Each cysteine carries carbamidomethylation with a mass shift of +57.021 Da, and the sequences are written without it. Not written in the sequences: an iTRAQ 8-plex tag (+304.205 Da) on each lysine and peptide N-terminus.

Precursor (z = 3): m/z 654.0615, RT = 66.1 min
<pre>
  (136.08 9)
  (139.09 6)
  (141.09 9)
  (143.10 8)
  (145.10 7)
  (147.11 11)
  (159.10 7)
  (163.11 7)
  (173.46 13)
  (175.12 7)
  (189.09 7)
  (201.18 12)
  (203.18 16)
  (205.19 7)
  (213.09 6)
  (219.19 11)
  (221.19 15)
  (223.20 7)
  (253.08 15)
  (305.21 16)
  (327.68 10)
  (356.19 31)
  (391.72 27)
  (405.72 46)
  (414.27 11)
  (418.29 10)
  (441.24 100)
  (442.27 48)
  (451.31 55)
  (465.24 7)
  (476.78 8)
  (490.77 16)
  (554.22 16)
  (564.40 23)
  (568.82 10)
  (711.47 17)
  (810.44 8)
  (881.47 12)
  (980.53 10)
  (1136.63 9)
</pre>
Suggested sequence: HPDGVAVVGIFLK
How sure: confident
PTMs: only the fixed ones
Molecular formula: C78[13C]14H150N22[15N]2O22
Calculated monoisotopic mass: 1959.1767 Da
Precursor mass error: -7.1 ppm
Intensity explained: 61%
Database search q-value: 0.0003
Assignments: int(PD) = 213.09, b3++ = 327.68, b4++ = 356.19, b5++ = 405.72, a1 = 414.27, b6++ = 441.24, b1 = 442.27, y1 = 451.31, b7++ = 490.77, y2 = 564.40, b9++ = 568.82, y3 = 711.47, b5 = 810.44, b6 = 881.47, b7 = 980.53, b9 = 1136.63

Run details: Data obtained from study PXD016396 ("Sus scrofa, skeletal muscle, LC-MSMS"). This one is from Sus scrofa domesticus. Muscle lysed in SDS/urea buffer with PMSF, reduced with TCEP, alkylated with iodoacetamide, trypsin digested, iTRAQ 8-plex labelled, pooled and fractionated; nano-LC-MS/MS on an Orbitrap instrument. Recorded for this sample: run type: fraction series; strain: Duroc x Landrace x Large White crossbred; material: longissimus dorsi skeletal muscle; multiplexed diets: control (1.31% lysine), lysine deficiency (0.83% lysine), lysine rescue, pooled reference; fraction: 8. Proteins were cut into peptides with trypsin. Data were collected with HCD fragmentation on Orbitrap Fusion.